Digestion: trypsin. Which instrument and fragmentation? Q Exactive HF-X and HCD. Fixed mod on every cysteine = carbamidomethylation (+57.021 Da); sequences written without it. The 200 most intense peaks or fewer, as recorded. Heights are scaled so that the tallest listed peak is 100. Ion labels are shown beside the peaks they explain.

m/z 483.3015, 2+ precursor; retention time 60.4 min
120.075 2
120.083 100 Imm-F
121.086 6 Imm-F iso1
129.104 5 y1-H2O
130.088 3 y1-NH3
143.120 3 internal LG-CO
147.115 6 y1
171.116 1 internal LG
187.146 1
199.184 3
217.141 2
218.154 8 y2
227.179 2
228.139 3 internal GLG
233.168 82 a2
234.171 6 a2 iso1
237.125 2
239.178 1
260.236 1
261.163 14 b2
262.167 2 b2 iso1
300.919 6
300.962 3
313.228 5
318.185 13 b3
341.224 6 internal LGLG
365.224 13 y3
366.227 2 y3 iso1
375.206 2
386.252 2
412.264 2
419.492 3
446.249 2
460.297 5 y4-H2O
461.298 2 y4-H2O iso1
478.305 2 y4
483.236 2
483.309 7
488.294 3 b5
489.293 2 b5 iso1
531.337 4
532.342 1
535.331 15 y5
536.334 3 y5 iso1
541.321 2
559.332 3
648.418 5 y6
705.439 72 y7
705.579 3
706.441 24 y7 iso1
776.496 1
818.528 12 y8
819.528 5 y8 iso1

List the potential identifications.
FLGLGLFAK
ID confidence: 0.99

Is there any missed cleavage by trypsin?
None.

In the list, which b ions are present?
b2, b3 and b5.